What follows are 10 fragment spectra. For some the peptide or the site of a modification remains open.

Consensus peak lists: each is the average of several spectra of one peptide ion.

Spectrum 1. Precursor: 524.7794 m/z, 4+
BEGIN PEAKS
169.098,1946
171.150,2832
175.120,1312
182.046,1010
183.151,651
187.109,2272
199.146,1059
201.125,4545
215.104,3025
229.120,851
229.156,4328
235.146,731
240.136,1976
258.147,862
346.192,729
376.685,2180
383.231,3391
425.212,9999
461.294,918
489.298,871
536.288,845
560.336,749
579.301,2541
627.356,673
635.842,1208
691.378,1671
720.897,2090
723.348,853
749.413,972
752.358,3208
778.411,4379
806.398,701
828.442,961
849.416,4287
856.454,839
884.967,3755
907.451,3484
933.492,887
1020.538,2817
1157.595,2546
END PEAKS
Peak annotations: int DL-CO = 201.125, y13²⁺ = 778.411, y16²⁺ = 884.967, y7 = 907.451, b2 = 215.104, y8 = 1020.538, y9 = 1157.595, y9²⁺ = 579.301, a2 = 187.109, y12²⁺ = 720.897, y5 = 691.378, y1 = 175.120, y10²⁺ = 635.842, y3 = 489.298, int DL = 229.120, y15²⁺ = 856.454, y4 = 560.336, y5²⁺ = 346.192, y6 = 806.398
Call: VDLGGVDGLLHITDMAWKR (99%)

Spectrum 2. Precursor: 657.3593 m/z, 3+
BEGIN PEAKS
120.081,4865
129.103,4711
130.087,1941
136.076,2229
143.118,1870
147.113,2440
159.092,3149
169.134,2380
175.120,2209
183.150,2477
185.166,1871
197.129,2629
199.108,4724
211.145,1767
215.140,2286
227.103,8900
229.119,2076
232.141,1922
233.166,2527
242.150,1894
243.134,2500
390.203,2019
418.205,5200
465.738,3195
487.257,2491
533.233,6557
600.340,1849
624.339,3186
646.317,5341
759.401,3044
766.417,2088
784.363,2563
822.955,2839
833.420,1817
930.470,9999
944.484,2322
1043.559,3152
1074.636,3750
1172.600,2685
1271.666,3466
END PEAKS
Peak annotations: y8 = 930.470, imm(F) = 120.081, y1-H2O = 129.103, y11 = 1271.666, y8²⁺ = 465.738, y16³⁺ = 624.339, y9 = 1043.559, imm(W) = 159.092, y14²⁺ = 822.955, y10 = 1172.600, b2 = 197.129, int PELF = 487.257, y1 = 147.113, a2 = 169.134, y13²⁺ = 766.417, int ELF = 390.203, y1-NH3 = 130.087, int PELFI = 600.340, y7 = 833.420
Call: VPELFIVELPKDEAGWK (99%)

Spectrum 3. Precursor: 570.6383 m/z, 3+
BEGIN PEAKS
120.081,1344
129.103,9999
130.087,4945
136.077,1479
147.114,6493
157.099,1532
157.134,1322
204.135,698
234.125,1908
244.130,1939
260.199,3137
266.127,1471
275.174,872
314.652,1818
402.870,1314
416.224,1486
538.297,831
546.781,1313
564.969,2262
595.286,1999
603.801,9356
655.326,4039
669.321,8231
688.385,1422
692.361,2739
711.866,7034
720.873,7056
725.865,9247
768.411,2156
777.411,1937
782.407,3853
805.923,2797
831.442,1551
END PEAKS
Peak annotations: a2 = 129.103, y15²⁺ = 720.873, y15-H2O²⁺ = 711.866, y1 = 147.114, y1-NH3 = 130.087, b17²⁺ = 782.407, y17²⁺ = 805.923, y14²⁺ = 692.361, parent-NH3³⁺ = 564.969, y16-H2O²⁺ = 768.411, y16²⁺ = 777.411, b2 = 157.099, y7 = 688.385, y3 = 275.174, y2 = 204.135
Call: VGIGPSSSHTVGPMKAGK (90%)

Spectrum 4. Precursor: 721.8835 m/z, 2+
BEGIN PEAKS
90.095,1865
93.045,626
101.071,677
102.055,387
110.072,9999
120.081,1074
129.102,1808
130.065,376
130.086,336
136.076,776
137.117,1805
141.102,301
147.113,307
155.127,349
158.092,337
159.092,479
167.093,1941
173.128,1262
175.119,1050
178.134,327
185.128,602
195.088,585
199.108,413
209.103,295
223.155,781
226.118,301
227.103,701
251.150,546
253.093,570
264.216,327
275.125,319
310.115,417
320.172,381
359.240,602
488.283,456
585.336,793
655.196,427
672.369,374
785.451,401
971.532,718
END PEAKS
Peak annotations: y1-H2O = 129.102, imm(Q) = 101.071, imm(E) = 102.055, y12²⁺ = 672.369, y1-NH3 = 130.086, y1 = 147.113
Call: VAQAQAEIEAERK (60%); HLSM[Oxidation]NGRSVARAK (15%); none of these (25%)
More than one peptide fits the precursor and some of the fragments.

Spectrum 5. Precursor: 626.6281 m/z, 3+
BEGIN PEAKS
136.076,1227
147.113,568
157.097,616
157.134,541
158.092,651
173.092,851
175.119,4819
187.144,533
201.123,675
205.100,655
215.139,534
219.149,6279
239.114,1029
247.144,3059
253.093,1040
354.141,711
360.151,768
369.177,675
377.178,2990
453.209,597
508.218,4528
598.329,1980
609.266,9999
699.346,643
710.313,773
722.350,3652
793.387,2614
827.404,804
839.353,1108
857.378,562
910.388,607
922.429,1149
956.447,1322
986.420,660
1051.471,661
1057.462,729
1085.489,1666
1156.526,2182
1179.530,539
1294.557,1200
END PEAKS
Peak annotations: y5 = 609.266, a2 = 219.149, y1 = 175.119, y4 = 508.218, y6 = 722.350, b2 = 247.144, y3 = 377.178, y7 = 793.387, b10 = 1156.526, b9 = 1085.489, b8 = 956.447, y11 = 1294.557, y8 = 922.429, int HD = 253.093, int TH = 239.114, b7 = 827.404, y3-NH3 = 360.151, int THD = 354.141, int VT = 201.123, y9 = 1051.471, y1-NH3 = 158.092, b6 = 699.346, y8-NH3²⁺ = 453.209, y10 = 1179.530, int LT = 215.139, int LT-CO = 187.144
Call: VFVTHDQEEALTMSDR (99%)

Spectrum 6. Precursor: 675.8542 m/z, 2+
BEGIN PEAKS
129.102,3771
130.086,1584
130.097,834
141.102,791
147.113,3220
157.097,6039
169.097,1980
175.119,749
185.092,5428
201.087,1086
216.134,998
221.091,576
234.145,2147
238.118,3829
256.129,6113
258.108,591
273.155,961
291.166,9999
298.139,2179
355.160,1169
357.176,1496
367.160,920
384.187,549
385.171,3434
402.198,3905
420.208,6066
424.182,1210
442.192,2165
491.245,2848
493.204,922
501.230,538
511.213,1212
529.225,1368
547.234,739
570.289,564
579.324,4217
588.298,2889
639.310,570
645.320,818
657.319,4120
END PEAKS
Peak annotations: y1-H2O = 129.102, y1 = 147.113, y1-NH3 = 130.086, b4-NH3 = 384.187
Call: VN[Deamidated]SVVQHNPDLK (55%); VNSVVQHN[Deamidated]PDLK (5%); none of these (40%)
These differ only in where the modification sits.

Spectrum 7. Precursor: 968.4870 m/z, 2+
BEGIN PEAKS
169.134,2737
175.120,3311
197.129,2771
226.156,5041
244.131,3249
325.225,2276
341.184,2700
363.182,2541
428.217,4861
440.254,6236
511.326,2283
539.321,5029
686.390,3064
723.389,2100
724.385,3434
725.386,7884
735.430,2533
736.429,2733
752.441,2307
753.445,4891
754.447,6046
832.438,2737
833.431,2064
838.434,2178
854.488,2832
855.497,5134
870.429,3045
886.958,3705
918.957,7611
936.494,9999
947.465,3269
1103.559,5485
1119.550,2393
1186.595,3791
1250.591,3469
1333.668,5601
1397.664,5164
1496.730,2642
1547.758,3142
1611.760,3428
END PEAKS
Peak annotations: parent-CH4SO²⁺ = 936.494, y16²⁺ = 918.957, b4 = 440.254, y12-CH4SO = 1333.668, y10 = 1103.559, y12 = 1397.664, int PK = 226.156, b5 = 539.321, y11-CH4SO = 1186.595, y16-CH4SO²⁺ = 886.958, y11 = 1250.591, y14 = 1611.760, y1 = 175.120, y8 = 947.465, int KD = 244.131, y14-CH4SO = 1547.758, b6 = 686.390, y15²⁺ = 870.429, b2 = 197.129, a2 = 169.134, y7 = 832.438, int PKD = 341.184, y13 = 1496.730, y3 = 363.182, a5 = 511.326, b3 = 325.225, y15-CH4SO²⁺ = 838.434, b7 = 833.431
Call: VPKDVFM[Oxidation]GVDELQVGMR (99%)

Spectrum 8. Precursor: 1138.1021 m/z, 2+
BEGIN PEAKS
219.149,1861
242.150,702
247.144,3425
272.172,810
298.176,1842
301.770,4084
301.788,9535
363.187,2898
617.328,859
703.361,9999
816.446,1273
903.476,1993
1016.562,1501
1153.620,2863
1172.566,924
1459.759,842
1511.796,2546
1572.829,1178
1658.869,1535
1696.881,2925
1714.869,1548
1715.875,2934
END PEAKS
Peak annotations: y7 = 703.361, b2 = 247.144, y3 = 363.187, y11 = 1153.620, y15 = 1511.796, y9 = 903.476, a2 = 219.149, int SLP = 298.176, y16 = 1658.869, y10 = 1016.562, y8 = 816.446, b14 = 1572.829, b5 = 617.328, b13 = 1459.759, int LQ = 242.150
Call: VFLQEFGTTVHLSLPGSVSEK (90%)

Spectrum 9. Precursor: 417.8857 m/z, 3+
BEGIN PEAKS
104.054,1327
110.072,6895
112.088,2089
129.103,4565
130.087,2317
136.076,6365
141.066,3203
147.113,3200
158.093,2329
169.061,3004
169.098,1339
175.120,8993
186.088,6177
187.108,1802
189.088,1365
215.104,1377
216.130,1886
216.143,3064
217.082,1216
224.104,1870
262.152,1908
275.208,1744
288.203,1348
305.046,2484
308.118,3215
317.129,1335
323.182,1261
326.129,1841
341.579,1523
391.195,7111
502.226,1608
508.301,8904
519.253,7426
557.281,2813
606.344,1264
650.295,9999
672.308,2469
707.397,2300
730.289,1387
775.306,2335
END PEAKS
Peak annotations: y1-H2O = 129.103, y1 = 147.113, y1-NH3 = 130.087, y6 = 707.397, a2 = 187.108, y2 = 275.208, b2 = 215.104, y5 = 606.344
Call: VDTTQTTTEKK (90%)

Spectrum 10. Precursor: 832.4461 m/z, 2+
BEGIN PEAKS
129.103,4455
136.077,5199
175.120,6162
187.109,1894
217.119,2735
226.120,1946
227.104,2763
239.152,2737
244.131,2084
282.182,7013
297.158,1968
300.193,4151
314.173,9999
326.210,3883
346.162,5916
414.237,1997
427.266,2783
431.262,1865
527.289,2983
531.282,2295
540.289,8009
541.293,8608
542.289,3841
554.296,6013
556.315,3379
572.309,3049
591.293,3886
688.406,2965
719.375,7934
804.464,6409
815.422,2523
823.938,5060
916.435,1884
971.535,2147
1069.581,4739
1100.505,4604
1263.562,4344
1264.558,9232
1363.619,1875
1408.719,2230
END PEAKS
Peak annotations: y1 = 175.120, parent-NH3²⁺ = 823.938, y8 = 1069.581, b2-NH3 = 239.152, y11 = 1408.719
Call: VRAHMPEILQWQR (90%)

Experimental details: Species: Escherichia coli. MS/MS fragmentation: HCD.